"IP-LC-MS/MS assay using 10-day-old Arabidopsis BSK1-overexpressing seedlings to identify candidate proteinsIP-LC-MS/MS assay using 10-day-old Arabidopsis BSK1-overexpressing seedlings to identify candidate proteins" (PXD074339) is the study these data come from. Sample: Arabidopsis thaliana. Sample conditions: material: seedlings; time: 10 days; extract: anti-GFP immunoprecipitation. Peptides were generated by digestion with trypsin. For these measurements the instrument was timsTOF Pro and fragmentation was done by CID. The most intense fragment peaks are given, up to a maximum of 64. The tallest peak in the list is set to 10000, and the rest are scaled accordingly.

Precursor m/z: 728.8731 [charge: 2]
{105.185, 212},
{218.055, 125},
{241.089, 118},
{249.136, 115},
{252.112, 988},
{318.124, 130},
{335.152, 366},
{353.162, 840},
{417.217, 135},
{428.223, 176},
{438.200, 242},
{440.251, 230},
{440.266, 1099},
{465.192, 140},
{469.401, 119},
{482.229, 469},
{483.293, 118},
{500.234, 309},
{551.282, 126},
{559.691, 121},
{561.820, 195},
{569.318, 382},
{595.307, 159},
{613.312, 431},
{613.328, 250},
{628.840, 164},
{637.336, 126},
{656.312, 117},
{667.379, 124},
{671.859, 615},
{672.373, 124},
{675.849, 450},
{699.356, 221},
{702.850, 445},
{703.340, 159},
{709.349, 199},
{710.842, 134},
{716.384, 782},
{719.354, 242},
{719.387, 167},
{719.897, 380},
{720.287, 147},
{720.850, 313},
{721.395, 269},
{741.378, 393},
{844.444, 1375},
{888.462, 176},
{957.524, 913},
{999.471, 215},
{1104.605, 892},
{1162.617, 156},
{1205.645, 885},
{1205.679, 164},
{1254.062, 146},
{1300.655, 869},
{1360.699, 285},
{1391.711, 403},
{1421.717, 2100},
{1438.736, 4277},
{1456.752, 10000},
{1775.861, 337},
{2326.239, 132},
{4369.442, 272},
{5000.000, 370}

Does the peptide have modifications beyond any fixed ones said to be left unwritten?
None to report.

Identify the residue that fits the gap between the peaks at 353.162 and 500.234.
Observed difference: 147.072. Matching residue: phenylalanine (F). Residue mass: 147.068.

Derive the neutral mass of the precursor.
With 1.00728 as the proton mass, (m/z − 1.00728) × 2 = 1455.732 Da.

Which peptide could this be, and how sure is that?
1) NHTFIQFEPAPR | 0.99

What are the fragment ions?
1456.752 parent
844.444 y7
440.266 y4
252.112 b2
957.524 y8
1104.605 y9
1205.645 y10
353.162 b3
716.384 y6
671.859 y11^2
613.312 b5
741.378 b6
569.318 y5
335.152 b3-H2O
500.234 b4
699.356 y6-NH3
999.471 b8-H2O
595.307 b5-H2O